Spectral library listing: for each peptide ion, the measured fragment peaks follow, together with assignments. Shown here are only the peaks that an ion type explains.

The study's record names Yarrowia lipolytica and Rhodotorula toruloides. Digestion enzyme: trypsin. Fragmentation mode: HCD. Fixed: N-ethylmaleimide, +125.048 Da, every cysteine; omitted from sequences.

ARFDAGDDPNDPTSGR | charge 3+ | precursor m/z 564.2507
175.118   43 y1
212.102   102 PN internal
259.139   209 y5++
319.172   47 y3
327.129   213 DPN internal
413.687   142 y8-NH3++
420.219   122 y4
422.201   290 y8++
424.680   58 b8++
490.238   91 b4
517.272   741 y5
561.278   138 b5
587.736   57 b11++
618.301   106 b6
632.299   175 y6
729.313   55 y7-NH3
733.326   185 b7
746.347   152 y7
826.370   67 y8-NH3
830.336   79 b8-H2O
843.393   101 y8
848.352   999 b8
1174.477   127 b11
Certainty: confident

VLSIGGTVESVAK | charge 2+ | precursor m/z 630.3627
147.112   16 y1
185.163   456 a2
201.122   78 y2-NH3
213.158   305 b2
218.148   33 y2
258.144   15 SIG internal
282.180   194 b3-H2O
300.190   186 b3
317.217   11 y3
385.279   35 a4
395.264   76 b4-H2O
404.249   53 y4
413.275   13 b4
415.222   14 y9-H2O++
480.770   35 y10++
515.281   64 y5-H2O
524.286   35 y11++
533.291   46 y5
571.823   26 y12-H2O++
580.828   29 y12++
621.357   78 precursor-H2O++
632.359   50 y6
733.407   42 y7
790.428   198 y8
829.439   45 y9-H2O
847.449   999 y9
960.533   230 y10
1029.553   45 y11-H2O
1047.564   982 y11
1160.648   49 y12
Certainty: confident